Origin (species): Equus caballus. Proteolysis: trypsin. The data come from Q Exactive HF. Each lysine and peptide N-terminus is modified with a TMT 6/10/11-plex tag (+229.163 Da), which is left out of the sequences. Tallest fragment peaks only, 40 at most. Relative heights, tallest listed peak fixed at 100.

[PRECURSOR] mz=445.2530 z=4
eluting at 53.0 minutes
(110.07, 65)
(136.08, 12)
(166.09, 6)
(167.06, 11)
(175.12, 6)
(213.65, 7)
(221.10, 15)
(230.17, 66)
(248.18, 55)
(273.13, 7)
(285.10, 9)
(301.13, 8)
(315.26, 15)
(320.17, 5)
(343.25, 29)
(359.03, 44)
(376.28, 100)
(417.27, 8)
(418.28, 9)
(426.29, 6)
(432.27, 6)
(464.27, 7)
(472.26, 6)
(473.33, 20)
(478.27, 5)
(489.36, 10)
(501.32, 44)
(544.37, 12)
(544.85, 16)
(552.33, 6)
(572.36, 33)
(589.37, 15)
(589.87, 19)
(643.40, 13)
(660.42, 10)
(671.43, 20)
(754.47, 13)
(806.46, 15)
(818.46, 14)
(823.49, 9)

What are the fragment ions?
110.07: immonium H; 136.08: immonium Y; 230.17: cleaved tag; 273.13: internal HY-CO; 285.10: internal M(+15.99)H; 301.13: internal HY; 315.26: a1; 343.25: b1; 376.28: y1; 426.29: b2-H2O; 472.26: y6-NH3++; 473.33: a3; 478.27: b7++; 489.36: y2; 501.32: b3; 544.37: a4; 572.36: b4; 643.40: y4-NH3; 660.42: y4; 671.43: b5; 754.47: b6-CH4SO; 806.46: y5-NH3; 818.46: b6; 823.49: y5

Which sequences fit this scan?
LTGAVM(+15.99)HYGNLK
Confidence in the match: very high, 99%

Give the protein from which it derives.
Myosin-2 (MYH2, Q8MJV1), residues 353 to 364 (not unique: other genes encoding it, 1).

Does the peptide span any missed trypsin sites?
No site was missed.

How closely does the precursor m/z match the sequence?
Theoretical m/z 445.2563; mass error -7.5 ppm.